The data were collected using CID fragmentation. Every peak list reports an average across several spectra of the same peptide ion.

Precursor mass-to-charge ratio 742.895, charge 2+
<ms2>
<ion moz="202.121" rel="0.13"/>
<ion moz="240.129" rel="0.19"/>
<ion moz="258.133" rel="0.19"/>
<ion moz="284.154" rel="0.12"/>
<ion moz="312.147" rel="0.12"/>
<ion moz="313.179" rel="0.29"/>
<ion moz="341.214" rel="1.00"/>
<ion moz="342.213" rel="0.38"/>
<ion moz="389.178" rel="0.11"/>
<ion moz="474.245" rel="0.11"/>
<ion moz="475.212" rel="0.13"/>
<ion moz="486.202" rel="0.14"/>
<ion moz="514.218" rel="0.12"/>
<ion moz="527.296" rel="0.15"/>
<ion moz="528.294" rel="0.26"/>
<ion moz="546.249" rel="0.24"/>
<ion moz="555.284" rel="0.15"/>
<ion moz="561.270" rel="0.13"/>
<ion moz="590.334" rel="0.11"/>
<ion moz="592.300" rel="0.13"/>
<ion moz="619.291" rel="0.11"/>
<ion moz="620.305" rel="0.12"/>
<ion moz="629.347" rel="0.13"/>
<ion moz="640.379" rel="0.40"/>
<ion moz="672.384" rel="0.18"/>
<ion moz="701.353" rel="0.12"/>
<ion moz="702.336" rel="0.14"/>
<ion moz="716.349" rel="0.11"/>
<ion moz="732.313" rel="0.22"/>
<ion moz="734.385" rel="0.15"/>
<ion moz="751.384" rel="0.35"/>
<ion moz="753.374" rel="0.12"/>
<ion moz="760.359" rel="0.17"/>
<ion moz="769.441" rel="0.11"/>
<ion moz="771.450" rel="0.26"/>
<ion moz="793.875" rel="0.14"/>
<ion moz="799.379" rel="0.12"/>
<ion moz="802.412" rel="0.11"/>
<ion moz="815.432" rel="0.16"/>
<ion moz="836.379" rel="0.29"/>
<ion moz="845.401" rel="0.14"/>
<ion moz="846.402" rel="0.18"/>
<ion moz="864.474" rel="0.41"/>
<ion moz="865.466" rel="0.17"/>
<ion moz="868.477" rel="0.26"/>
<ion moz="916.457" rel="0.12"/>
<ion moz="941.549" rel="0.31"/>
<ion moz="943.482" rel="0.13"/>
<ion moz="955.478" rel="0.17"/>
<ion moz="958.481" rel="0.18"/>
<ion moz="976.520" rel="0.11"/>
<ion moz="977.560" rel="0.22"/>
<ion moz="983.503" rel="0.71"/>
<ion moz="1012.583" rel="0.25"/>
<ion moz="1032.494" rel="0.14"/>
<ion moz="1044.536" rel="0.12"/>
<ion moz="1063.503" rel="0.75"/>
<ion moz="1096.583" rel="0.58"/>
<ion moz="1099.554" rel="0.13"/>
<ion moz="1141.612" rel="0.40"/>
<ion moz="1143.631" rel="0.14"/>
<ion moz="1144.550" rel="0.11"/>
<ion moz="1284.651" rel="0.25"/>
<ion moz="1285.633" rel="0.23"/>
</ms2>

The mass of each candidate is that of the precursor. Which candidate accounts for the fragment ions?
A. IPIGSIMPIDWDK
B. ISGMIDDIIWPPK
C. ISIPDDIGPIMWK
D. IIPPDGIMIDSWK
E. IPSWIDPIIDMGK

B fits best.

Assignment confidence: high, 99%
Fragment ions:
* 240.129 = b(3)-H2O
* 341.214 = y(3)
* 342.213 = y(3) isotope
* 389.178 = b(4)
* 527.296 = y(4)
* 640.379 = y(5)
* 732.313 = b(7)
* 734.385 = precursor-NH3++
* 845.401 = b(8)
* 868.477 = y(7)
* 958.481 = b(9)
* 983.503 = y(8)
* 1096.583 = y(9)
* 1144.550 = b(10)
* 1284.651 = y(11)
* 1285.633 = y(11) isotope